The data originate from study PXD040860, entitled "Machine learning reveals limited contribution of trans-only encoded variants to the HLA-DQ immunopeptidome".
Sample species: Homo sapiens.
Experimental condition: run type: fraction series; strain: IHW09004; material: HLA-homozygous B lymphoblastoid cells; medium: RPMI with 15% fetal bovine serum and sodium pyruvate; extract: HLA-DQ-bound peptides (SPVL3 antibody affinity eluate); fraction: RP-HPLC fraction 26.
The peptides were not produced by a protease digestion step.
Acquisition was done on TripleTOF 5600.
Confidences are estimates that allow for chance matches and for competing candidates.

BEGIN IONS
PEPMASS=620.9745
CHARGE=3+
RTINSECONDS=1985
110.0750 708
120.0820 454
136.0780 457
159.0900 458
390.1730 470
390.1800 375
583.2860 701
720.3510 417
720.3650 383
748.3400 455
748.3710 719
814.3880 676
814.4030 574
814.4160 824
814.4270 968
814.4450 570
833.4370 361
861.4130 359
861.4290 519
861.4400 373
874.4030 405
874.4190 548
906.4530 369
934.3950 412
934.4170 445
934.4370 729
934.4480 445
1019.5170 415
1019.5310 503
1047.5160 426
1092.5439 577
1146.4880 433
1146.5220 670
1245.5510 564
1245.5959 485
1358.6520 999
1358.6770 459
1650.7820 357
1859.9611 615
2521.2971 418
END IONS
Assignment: LPEMRAYWPDVIHSF (0.90)
Mods: none | Formula: C88H125N21O22S | Monoisotopic mass: 1859.9029 Da | Mass error: -0.6 ppm | Backbone bonds with an ion: 6 of 14 | Observed mass: 1859.902 Da | Residues the ladder does not order: E3-Y7, P9-V11, H13-F15
Fragment annotation: 390.1800 y3 | 814.4030 y7 | 1650.7820 y13 | 874.4190 y14(2+) | 583.2860 y14(3+) | 861.4290 b7 | 1047.5160 b8 | 1358.6520 b11 | 833.4370 a7 | 1019.5170 a8 | 748.3400 int(PEMRAY) | 120.0820 immonium F | 136.0780 immonium Y | 159.0900 immonium W